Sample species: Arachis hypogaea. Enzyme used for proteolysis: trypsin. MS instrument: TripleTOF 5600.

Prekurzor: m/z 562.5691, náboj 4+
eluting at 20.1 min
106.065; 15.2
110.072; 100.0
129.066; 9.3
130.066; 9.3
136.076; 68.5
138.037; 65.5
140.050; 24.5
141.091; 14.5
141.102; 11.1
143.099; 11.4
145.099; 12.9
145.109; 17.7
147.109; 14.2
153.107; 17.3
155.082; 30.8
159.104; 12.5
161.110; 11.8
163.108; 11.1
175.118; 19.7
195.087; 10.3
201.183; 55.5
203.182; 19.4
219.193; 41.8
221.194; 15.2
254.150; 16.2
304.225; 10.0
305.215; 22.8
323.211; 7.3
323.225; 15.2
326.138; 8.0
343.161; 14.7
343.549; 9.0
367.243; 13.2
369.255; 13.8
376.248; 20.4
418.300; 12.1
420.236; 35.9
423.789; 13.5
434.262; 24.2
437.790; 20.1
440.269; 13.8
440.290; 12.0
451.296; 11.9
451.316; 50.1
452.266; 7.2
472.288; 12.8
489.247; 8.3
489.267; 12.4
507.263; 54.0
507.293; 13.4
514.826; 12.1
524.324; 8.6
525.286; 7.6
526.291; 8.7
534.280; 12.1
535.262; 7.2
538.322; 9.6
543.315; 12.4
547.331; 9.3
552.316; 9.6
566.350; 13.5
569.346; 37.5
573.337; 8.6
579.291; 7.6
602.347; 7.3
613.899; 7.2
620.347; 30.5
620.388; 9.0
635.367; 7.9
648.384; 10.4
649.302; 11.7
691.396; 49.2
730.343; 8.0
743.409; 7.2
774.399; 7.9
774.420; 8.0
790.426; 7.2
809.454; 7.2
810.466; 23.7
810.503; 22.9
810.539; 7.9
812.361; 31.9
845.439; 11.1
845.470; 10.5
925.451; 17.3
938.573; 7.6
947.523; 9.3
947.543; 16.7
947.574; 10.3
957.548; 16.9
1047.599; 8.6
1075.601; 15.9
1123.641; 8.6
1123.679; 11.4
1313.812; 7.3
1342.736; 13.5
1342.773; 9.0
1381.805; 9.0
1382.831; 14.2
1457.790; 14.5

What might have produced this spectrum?
1) [iTRAQ8plex]-DSLAVYPLHHGLAPPISR (near certain)

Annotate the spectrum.
175.118: y1
472.288: y4
569.346: y5
947.543: y9
1457.790: y13
543.315: y15 3+
420.236: b1
507.263: b2
620.347: b3
691.396: b4
552.316: y5-NH3
489.267: b2-H2O
602.347: b3-H2O
110.072: immonium H
136.076: immonium Y
305.215: cleaved tag

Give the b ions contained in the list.
b1, b2, b3 and b4.

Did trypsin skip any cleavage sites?
None.